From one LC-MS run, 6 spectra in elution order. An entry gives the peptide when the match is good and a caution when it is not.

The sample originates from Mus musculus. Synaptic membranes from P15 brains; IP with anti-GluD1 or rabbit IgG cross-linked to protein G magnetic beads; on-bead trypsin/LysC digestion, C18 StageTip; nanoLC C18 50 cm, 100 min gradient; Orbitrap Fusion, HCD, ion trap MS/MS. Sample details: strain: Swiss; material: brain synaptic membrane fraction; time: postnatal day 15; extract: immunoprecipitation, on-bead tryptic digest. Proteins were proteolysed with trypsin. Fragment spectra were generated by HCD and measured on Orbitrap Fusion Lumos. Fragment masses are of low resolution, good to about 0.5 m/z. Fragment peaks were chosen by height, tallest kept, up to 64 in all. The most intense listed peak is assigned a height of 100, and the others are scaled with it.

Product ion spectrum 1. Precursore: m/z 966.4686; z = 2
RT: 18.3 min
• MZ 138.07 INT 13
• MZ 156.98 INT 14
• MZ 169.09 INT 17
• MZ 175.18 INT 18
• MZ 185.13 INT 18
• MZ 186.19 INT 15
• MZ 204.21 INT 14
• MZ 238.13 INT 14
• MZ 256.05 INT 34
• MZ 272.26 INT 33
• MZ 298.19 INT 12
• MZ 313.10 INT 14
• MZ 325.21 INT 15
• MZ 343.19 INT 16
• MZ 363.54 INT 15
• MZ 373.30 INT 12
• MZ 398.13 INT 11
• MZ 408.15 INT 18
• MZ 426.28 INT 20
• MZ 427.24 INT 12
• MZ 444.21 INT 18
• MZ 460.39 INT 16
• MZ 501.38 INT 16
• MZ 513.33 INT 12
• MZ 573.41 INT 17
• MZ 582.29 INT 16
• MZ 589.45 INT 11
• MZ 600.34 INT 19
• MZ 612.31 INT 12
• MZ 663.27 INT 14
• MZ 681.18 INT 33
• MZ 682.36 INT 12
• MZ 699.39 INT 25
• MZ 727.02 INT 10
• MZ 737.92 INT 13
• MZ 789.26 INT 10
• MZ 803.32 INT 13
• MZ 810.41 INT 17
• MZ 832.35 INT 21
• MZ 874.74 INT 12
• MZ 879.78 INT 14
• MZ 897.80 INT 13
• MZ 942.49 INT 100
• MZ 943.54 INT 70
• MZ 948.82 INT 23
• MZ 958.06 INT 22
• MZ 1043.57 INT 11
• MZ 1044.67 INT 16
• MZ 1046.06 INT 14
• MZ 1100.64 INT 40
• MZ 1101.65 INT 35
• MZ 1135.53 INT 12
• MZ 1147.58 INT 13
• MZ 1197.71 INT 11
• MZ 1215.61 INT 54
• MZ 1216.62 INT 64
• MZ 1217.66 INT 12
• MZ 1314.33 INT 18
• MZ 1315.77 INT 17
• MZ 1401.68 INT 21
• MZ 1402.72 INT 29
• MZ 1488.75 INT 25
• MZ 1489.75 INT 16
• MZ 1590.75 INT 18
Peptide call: SPASTSSVN[Deamidated]GTPGSQLSTPR
Confidence: very likely
PTMs: deamidation on N9; Explained intensity: 52%; Source protein: Serine/threonine-protein kinase DCLK1 (Dclk1, Q9JLM8)
Peak annotations: y1 +R = 175.18, y2 +P = 272.26, y3 +T = 373.30, y4 +S = 460.39, y5 +L = 573.41, y9 = 942.49, y10 +T = 1043.57, y11 +G = 1100.64, y12 +N[Deamidated] = 1215.61, y14 +SV = 1401.68, y15 +S = 1488.75, y18++ +AST = 874.74, b2 +SP = 185.13, b3 +A = 256.05, b4 +S = 343.19, b5 +T = 444.21, b9 = 832.35, b3-H2O = 238.13, b4-H2O = 325.21, b5-H2O = 426.28, b7-H2O = 600.34, b8-H2O = 699.39, b6-H2O or y10-H2O++ = 513.33, y9 iso1 = 943.54, y11 iso1 = 1101.65, y15 iso1 = 1489.75

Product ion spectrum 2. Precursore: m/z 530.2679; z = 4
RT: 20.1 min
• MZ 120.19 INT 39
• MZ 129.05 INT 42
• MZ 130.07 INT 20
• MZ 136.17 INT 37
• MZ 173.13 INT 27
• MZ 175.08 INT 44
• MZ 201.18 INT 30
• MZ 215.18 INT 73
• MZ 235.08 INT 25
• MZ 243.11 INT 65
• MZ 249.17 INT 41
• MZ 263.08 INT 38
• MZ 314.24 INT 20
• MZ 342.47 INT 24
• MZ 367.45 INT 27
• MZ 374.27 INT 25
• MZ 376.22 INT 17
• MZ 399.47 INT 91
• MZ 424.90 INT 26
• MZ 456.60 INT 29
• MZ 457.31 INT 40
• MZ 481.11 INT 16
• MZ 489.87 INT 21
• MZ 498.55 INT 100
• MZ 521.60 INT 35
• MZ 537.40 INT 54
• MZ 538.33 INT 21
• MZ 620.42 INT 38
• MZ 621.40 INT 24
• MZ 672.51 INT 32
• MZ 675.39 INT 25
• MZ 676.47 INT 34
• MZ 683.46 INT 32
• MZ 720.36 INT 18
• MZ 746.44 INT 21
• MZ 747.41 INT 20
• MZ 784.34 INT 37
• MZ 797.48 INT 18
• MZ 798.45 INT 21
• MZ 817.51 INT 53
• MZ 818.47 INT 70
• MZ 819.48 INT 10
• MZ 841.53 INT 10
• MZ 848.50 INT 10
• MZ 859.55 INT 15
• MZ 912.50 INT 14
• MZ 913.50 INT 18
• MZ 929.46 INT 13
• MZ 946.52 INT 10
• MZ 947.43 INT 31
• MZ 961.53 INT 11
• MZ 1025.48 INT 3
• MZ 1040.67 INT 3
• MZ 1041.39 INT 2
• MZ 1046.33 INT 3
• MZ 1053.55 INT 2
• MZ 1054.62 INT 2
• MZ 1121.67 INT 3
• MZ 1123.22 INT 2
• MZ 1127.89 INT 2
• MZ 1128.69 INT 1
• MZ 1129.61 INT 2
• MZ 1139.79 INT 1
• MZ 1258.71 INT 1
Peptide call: ELGERQAEKVQDEGISSGGK isolated at M+1
Confidence: toss-up
Peak annotations: b2 +EL = 243.11, b7 = 784.34, b8 +E = 913.50, b8++ = 457.31, b9++ +K = 521.60, y1-H2O = 129.05, b12-H2O++ = 683.46, a2 = 215.18

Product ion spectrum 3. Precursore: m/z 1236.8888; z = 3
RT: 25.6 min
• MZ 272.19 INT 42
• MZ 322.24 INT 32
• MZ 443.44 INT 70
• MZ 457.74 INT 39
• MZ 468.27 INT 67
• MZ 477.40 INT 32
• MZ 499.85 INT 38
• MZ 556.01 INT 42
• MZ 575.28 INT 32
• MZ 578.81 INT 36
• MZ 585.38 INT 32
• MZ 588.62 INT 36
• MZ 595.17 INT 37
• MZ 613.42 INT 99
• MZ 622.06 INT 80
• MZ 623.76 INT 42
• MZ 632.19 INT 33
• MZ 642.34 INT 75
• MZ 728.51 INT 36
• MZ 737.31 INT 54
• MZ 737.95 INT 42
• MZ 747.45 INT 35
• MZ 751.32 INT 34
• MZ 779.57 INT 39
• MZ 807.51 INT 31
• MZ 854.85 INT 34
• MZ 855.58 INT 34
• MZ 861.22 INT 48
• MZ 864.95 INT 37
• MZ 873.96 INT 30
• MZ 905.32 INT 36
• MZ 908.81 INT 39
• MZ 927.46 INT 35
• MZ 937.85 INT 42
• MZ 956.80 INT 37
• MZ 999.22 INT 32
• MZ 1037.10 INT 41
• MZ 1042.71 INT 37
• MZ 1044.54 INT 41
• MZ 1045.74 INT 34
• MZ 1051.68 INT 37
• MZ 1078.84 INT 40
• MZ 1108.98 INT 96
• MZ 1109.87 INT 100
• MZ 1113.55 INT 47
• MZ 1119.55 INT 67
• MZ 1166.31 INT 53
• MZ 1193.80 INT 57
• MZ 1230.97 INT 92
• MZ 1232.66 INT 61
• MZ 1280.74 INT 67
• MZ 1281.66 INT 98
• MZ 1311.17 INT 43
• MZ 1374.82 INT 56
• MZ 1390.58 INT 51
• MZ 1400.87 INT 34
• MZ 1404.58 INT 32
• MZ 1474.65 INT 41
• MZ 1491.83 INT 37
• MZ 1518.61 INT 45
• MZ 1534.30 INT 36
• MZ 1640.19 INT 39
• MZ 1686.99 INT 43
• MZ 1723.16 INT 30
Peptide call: SRGEGSSSLHASSFTPGTSPTSVSSLDEDSDSSPSHK isolated at M+1
Confidence: very likely
PTMs: none; Explained intensity: 22%; Source protein: Protein piccolo (Pclo, Q9QYX7)
Peak annotations: y4 = 468.27, y6 +SS = 642.34, y18++ = 937.85, y22++ = 1108.98, y33++ = 1640.19, b9 = 861.22, b10++ +H = 499.85, b12++ +AS = 578.81, b14 +SF = 1390.58, b15 +T = 1491.83, b18++ +PGT = 873.96, b23++ = 1109.87

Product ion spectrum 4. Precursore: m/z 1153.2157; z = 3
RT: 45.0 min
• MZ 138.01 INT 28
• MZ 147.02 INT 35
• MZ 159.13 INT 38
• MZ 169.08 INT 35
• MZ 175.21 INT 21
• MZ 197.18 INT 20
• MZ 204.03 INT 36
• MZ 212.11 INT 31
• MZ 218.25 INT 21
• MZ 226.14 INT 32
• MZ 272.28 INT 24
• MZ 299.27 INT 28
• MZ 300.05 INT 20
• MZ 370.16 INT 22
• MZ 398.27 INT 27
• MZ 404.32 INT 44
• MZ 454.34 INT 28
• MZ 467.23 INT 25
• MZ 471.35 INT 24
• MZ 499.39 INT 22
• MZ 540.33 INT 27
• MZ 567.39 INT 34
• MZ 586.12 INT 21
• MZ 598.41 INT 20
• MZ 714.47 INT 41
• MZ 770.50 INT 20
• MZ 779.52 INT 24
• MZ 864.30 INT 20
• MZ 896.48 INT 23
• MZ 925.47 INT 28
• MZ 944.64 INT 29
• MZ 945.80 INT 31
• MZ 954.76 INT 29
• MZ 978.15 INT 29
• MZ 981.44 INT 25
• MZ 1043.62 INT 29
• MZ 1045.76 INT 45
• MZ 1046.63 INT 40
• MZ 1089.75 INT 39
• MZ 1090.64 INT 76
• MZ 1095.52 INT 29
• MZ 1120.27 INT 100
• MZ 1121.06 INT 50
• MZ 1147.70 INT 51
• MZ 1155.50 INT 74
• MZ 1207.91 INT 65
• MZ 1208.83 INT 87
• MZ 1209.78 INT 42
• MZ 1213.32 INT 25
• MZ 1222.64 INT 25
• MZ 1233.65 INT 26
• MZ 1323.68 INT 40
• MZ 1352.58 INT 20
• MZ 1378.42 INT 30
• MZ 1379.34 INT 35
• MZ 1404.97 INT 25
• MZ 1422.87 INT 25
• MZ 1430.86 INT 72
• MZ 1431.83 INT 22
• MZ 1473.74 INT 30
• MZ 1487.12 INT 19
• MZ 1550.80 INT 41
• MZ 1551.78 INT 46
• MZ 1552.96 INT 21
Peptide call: VPNSSLSQTEPQVSN[Deamidated]SHNPTSAEEQQLYWAK
Confidence: toss-up
Alternatives: VPNSSLSQTEPQVSNSHNPTSAEEQQLYWAK isolated at M+1 (long shot); VPNSSLSQTEPQVSNSHN[Deamidated]PTSAEEQQLYWAK (long shot)
Peak annotations under the best match: y1 +K = 147.02, y2 +A = 218.25, y3 +W = 404.32, y4 +Y = 567.39, y11 = 1352.58, y13 +PT = 1550.80, y19++ = 1095.52, y21++ +PQ = 1207.91, y24+++ +QTE = 925.47, y25++ +S = 1430.86, y26++ +L = 1487.12, y30+++ = 1120.27, b2 +VP = 197.18, b4 +NS = 398.27, b6 +SL = 598.41, b10 = 1043.62, b18++ = 954.76, b5-H2O = 467.23, b9-H2O = 896.48, a2 = 169.08, immonium W = 159.13

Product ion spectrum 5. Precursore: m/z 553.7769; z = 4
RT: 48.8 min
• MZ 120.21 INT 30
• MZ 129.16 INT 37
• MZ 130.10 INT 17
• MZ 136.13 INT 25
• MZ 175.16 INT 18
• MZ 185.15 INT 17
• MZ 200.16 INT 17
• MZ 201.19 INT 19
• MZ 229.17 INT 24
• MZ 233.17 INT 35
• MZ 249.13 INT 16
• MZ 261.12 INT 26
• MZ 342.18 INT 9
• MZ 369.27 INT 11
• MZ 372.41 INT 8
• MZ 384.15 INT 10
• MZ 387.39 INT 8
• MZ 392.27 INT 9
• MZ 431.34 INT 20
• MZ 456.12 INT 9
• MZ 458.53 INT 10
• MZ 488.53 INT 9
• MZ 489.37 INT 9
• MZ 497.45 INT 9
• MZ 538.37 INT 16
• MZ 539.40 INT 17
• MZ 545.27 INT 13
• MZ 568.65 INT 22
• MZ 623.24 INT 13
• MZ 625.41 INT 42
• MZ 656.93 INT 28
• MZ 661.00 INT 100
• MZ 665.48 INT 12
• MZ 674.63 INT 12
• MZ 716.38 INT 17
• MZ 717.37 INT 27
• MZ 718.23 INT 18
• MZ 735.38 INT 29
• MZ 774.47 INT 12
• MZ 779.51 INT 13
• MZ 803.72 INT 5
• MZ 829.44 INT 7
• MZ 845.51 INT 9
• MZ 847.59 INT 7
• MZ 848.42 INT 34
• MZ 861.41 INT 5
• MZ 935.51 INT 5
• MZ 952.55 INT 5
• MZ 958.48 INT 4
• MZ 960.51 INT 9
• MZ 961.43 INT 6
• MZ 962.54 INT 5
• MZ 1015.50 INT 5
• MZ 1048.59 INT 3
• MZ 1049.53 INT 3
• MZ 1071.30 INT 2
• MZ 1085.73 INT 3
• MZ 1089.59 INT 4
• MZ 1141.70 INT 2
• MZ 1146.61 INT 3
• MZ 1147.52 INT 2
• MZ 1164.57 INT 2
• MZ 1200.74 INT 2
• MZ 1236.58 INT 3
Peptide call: QAEEKFIEFEDALEQEKK isolated at M+1
Confidence: near certain
PTMs: none; Explained intensity: 31%; Source protein: C-Jun-amino-terminal kinase-interacting protein 3 (Mapk8ip3, Q9ESN9)
Peak annotations: y5 = 661.00, y6 +L = 774.47, y7 +A = 845.51, y8 +D = 960.51, y9 +E = 1089.59, y9++ = 545.27, y10 +F = 1236.58, y11+++ +E = 456.12, b2 +QA = 200.16, b8++ = 488.53, y1-H2O = 129.16, b6-NH3 = 716.38, b7-NH3 = 829.44, b8-NH3 = 958.48, immonium F = 120.21, y8 iso1 = 961.43

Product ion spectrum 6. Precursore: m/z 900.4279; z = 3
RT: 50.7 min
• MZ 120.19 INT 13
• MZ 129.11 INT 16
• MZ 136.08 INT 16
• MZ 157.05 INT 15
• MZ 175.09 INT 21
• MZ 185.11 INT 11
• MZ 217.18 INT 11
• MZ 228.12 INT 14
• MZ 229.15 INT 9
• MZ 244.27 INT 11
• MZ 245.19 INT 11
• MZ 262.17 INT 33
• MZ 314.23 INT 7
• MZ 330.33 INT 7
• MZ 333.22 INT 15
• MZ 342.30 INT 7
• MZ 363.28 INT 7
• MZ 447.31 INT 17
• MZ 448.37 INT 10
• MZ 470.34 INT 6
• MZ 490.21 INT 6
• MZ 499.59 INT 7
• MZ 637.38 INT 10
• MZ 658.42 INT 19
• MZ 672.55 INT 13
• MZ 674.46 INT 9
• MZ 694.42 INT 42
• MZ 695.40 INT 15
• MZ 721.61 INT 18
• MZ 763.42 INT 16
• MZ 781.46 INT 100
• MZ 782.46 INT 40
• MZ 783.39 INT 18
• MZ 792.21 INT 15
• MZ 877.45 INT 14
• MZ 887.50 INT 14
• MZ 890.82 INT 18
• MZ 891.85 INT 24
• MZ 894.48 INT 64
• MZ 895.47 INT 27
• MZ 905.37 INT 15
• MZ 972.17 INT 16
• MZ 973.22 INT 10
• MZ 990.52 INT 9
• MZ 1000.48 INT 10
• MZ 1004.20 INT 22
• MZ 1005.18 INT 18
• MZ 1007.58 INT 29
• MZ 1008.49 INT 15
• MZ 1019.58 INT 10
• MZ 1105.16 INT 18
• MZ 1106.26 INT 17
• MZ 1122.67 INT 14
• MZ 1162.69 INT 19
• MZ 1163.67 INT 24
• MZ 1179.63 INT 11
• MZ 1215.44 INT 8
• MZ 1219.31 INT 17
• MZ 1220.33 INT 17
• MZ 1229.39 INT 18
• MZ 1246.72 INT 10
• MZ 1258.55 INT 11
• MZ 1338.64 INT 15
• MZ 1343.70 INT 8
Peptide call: FNIDGNNERPTPPPNVDYPLDGEK isolated at M+1
Confidence: very likely
PTMs: none; Explained intensity: 26%; Source protein: Actin-related protein 10 (Actr10, Q9QZB7)
Peak annotations: y3 +GEK = 333.22, y6 +PLD = 658.42, y11 = 1246.72, y12 +P = 1343.70, y12++ = 672.55, y18++ = 1019.58, y20++ +GN = 1105.16, y21++ +D = 1162.69, y22++ +I = 1219.31, b2 +FN = 262.17, b4 +ID = 490.21, b11 = 1258.55, y1-H2O = 129.11, b2-NH3 = 245.19, prec-H2O+++ = 894.48, immonium Y = 136.08